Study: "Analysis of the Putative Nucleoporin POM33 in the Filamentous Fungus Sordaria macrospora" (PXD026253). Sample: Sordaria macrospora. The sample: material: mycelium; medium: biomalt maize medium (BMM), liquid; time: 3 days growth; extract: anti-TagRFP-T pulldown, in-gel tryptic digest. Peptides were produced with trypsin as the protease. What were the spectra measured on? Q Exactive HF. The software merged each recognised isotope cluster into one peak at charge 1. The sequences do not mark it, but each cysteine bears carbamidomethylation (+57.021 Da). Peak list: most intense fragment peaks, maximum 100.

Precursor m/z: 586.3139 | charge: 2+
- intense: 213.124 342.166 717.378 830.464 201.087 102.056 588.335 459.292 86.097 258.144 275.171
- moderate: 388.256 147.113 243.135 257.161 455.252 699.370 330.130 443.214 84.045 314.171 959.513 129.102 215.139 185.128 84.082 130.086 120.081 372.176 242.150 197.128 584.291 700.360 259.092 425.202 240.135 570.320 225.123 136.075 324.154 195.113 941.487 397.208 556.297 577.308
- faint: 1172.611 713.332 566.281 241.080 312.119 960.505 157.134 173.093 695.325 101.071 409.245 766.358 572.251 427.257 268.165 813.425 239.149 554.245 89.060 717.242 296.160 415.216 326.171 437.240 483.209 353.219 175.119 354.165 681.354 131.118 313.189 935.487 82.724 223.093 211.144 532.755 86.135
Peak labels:
b2	213.12
b3	342.17
y6	717.38
y7	830.46
int. AE	201.09
imm(E)	102.06
y5	588.34
y4	459.29
imm(L/I)	86.10
y2-NH3	258.14
y2	275.17
y3	388.26
y1	147.11
int. EL	243.14
y2-H2O	257.16
b4	455.25
y6-H2O	699.37
int. EEA	330.13
int. AELE	443.21
imm(E-H2O)	84.05
a3	314.17
y8	959.51
y1-H2O	129.10
int. EL-CO	215.14
a2	185.13
imm(K-NH3)	84.08
y1-NH3	130.09
int. ELE	372.18
int. LQ	242.15
b5	584.29
int. EE	259.09
y5-H2O	570.32
int. EL-H2O	225.12
b3-H2O	324.15
b2-H2O	195.11
y8-H2O	941.49
a5	556.30
p-H2O^2	577.31
b6	713.33
b5-H2O	566.28
int. EE-H2O	241.08
int. EEA-H2O	312.12
int. AE-CO	173.09
b6-H2O	695.33
imm(Q)	101.07
b7-H2O	766.36
a4	427.26
b4-H2O	437.24
int. ELE-H2O	354.17
int. ALQ	313.19
Plausible peptides: {"(fo)-LAELEEALQK": "probable, 85%"}
Mods: formylation on the N-terminus
Calculated monoisotopic mass: 1170.6132 Da
Explained intensity: 89%
Bonds covered: 8 of 9
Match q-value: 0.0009
Source protein: Keratin, type II cytoskeletal 5 (KRT5, P13647)
Organism: Homo sapiens